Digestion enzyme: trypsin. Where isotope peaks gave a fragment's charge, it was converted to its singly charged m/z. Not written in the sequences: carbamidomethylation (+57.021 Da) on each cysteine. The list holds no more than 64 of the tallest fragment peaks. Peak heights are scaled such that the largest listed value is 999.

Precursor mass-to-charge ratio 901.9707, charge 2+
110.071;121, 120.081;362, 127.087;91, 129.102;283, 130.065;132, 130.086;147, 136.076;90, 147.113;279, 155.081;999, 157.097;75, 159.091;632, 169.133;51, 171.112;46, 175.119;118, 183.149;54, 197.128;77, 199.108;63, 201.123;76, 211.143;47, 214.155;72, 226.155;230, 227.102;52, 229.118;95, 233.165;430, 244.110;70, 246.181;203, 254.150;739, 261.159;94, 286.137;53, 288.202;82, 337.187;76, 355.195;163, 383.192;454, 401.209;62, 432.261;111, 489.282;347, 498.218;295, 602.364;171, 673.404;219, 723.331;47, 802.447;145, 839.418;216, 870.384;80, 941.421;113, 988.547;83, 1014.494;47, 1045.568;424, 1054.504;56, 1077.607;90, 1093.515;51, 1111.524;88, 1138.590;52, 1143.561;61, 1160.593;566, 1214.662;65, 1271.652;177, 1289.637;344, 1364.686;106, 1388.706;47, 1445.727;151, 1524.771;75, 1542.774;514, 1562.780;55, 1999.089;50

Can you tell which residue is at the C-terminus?
The residue is lysine (K).

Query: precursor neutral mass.
A neutral mass of 1801.927 Da follows from (m/z − 1.00728) × 2.

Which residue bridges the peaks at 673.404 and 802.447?
The residue mass of glutamate (E) is 129.043, which matches the gap of 129.043.

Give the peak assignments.
147.113 [y1], 246.181 [y2], 432.261 [y3], 489.282 [y4], 602.364 [y5], 673.404 [y6], 802.447 [y7], 988.547 [y9], 1045.568 [y10], 1160.593 [y11], 1289.637 [y12], 1388.706 [y13], 1445.727 [y14], 1542.774 [y15], 261.159 [b2], 129.102 [y1-18], 130.086 [y1-17], 1143.561 [y11-17], 1524.771 [y15-18], 233.165 [a2], 127.087 [PG-28 internal], 155.081 [PG internal], 157.097 [GV internal], 171.112 [LG internal], 183.149 [IP-28 internal], 201.123 [VE-28 internal], 211.143 [IP internal], 229.118 [VE internal], 244.110 [GW internal], 254.150 [PGV internal], 286.137 [GVE internal], 383.192 [PGVE internal], 498.218 [PGVEN[Deamidated] internal], 120.081 [imm(F)], 159.091 [imm(W)]

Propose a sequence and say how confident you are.
FIPGVEN[Deamidated]GSVEALGWVK
Estimated confidence: 0.99

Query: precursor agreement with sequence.
The computed m/z is 901.9698; the error is therefore +1.0 ppm.

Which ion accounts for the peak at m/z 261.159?
m/z 261.159 is due to b2, that is, the first 2 residues (FI), charge 1+.

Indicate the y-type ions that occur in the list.
y1, y2, y3, y4, y5, y6, y7, y9, y10, y11, y12, y13, y14 and y15.